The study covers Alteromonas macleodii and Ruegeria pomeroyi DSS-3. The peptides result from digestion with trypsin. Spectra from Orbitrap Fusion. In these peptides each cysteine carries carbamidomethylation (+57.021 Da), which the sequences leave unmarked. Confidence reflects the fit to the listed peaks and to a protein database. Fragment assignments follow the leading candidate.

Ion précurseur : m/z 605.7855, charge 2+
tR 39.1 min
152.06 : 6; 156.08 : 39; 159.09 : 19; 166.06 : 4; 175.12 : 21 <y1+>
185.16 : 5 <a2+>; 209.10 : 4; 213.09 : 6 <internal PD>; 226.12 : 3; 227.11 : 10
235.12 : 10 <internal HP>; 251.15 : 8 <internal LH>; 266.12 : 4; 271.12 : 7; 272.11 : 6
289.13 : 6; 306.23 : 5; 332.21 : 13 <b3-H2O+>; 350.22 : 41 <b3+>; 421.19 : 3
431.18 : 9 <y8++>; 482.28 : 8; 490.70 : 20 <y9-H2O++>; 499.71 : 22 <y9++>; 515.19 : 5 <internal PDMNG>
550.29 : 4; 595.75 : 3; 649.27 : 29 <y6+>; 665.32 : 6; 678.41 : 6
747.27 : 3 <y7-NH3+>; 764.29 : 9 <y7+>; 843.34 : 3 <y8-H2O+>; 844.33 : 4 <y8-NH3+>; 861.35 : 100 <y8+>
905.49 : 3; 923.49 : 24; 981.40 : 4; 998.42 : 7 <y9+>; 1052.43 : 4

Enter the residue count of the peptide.
Residues: 11.

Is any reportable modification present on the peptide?
No, none to report.

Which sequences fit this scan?
  VLHPDMNGGDR, probability 0.99

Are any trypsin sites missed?
None were missed.

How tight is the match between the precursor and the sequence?
+0.3 ppm, based on a calculated m/z of 605.7853.

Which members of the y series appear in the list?
y1, y6, y7, y8 and y9.

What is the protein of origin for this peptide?
DnaJ domain protein (SPO2850, Q5LPJ8, Ruegeria pomeroyi), residues 173 to 183.